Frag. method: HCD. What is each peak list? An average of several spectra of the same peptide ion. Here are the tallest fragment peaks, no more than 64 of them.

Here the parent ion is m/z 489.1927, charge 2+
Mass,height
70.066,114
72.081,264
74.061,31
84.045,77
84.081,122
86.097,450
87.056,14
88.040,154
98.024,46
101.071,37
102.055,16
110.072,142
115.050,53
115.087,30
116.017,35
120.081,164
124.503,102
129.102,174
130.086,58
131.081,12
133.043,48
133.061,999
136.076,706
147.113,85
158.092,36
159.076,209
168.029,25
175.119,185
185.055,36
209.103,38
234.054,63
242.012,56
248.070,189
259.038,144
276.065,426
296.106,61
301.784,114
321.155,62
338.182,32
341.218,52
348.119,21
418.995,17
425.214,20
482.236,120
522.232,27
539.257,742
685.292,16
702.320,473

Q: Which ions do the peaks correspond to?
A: 87.056 = int. GG-CO, 88.040 = a1, 115.050 = int. GG, 133.043 = imm(C(cam)), 136.076 = imm(Y), 158.092 = y1-NH3, 175.119 = y1, 248.070 = a2, 276.065 = b2, 321.155 = y2-NH3, 338.182 = y2, 425.214 = y3, 482.236 = y4, 522.232 = y5-NH3, 539.257 = y5, 685.292 = y6-NH3, 702.320 = y6

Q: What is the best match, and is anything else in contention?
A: DC[Carbamidomethyl]YGGSYR
Conf.: very strong, 99%